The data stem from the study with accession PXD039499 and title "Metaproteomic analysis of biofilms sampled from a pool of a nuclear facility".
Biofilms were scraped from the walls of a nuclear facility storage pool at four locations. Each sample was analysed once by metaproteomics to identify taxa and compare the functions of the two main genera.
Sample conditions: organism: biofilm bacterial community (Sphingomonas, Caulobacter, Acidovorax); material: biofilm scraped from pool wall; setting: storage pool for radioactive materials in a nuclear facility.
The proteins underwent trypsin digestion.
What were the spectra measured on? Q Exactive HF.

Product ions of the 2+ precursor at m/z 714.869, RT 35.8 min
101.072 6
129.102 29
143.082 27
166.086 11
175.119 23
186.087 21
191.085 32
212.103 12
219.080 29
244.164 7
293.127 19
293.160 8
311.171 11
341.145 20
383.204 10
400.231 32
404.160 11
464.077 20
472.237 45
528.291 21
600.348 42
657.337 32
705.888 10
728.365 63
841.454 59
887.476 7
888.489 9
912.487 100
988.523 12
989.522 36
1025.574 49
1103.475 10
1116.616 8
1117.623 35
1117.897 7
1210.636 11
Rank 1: SMGQLALAEQPQR [very strong, 99%]
Monoisotopic mass: 1427.7191 Da
Explained intensity: 55%
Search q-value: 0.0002
Measured neutral mass: 1427.723 Da
Peak assignments: {"y(1)": 175.119, "y(3)": 400.231, "y(4)": 528.291, "y(5)": 657.337, "y(6)": 728.365, "y(7)": 841.454, "y(8)": 912.487, "y(9)": 1025.574, "b(2)": 219.080, "b(4)": 404.160, "y(3)-NH3": 383.204, "a(2)": 191.085, "int. GQ": 186.087, "imm Q": 101.072}